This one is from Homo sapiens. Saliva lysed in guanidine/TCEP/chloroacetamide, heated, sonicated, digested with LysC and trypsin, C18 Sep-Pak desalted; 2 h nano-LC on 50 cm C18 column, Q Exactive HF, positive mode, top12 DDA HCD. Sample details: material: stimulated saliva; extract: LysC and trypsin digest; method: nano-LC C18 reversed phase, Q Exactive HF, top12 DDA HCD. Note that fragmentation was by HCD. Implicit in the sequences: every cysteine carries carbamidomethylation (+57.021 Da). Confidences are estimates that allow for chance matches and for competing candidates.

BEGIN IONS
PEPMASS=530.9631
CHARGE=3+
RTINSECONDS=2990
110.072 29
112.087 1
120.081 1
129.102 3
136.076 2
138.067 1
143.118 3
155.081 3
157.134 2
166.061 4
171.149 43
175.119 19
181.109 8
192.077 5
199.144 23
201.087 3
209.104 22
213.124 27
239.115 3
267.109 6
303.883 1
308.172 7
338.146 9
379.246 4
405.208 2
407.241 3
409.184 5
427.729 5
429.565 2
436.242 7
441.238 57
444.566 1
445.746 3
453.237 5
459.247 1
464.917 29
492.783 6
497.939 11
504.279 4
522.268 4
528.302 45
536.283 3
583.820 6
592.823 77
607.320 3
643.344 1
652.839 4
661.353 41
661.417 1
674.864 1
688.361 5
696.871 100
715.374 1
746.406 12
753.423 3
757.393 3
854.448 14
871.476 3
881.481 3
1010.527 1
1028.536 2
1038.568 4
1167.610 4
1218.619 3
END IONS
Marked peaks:
  175.12 y1
  405.21 y3
  504.28 y4
  871.48 y7
  436.24 y7 2+
  492.78 y8 2+
  528.30 y9 2+
  592.82 y10 2+
  661.35 y11 2+
  441.24 y11 3+
  696.87 y12 2+
  464.92 y12 3+
  746.41 y13 2+
  497.94 y13 3+
  199.14 b2
  407.24 b4
  536.28 b5
  607.32 b6
  757.39 y6-NH3
  854.45 y7-NH3
  427.73 y7-NH3 2+
  1038.57 y9-NH3
  1167.61 y10-NH3
  583.82 y10-H2O 2+
  652.84 y11-NH3 2+
  688.36 y12-NH3 2+
  171.15 a2
  379.25 a4
  181.11 int AH-CO
  201.09 int EA
  209.10 int AH
  239.12 int HE-CO
  267.11 int HE
  308.17 int VAH
  338.15 int AHE
  409.18 int AHEA
  110.07 immonium H
  112.09 immonium R-NH3
Rank 1: VVAHEALPNRVTER
Reliability: near certain, 99%
Close rivals: -
Precursor error: +2.3 ppm; Explained intensity: 88%